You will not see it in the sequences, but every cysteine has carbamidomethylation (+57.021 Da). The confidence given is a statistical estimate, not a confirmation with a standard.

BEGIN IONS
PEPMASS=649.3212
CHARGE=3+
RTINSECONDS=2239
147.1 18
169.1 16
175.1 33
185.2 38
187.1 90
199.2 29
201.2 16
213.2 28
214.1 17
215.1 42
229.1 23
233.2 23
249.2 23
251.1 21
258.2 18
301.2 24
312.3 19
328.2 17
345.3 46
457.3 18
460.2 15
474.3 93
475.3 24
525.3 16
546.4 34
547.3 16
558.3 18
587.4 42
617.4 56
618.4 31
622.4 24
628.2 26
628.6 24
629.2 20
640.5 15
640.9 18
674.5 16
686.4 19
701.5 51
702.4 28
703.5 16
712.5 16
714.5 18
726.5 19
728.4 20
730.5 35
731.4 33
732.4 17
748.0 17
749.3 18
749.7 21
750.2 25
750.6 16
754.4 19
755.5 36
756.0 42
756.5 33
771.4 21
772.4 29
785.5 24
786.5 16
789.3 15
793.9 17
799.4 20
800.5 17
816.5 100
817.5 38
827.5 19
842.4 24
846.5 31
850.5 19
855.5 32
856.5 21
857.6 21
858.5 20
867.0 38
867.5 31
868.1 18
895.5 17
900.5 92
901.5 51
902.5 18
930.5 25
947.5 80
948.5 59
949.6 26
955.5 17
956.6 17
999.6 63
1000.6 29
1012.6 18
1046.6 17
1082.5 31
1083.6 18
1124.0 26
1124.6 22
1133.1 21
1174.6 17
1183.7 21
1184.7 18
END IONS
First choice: DVYGHTVQVMDNIEGLR - 99%
Monoisotopic mass: 1944.9364 Da | Error: +2.8 ppm | Backbone bonds with an ion: 10 of 16 | Source protein: Magnesium transport protein CorA (corA, A9A3H0) | Stretches of unproven order: D1-V2, Y3-V7, G15-L16
Explained peaks: 816.5 (y7) | 474.3 (y4) | 900.5 (b8) | 187.1 (a2) | 947.5 (y8) | 999.6 (b9) | 948.5 (y8 isotope) | 901.5 (b8 isotope) | 701.5 (y6) | 345.3 (y3) | 587.4 (y5) | 215.1 (b2) | 817.5 (y7 isotope) | 175.1 (y1) | 1000.6 (b9 isotope) | 772.4 (b7) | 702.4 (y6 isotope) | 930.5 (y8-NH3) | 475.3 (y4 isotope) | 799.4 (y7-NH3) | 754.4 (b7-H2O) | 457.3 (y4-NH3) | 1174.6 (y10) | 1046.6 (y9)

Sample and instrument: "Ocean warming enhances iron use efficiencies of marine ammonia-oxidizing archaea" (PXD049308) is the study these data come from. Organism: Nitrosopumilus maritimus SCM1. Recorded for this sample: strain: SCM1; material: whole cells; medium: trace metal clean medium with 1 mM ammonia. The protease here was trypsin. The spectra were recorded on Orbitrap Fusion. Fragment tolerance: 0.5 m/z.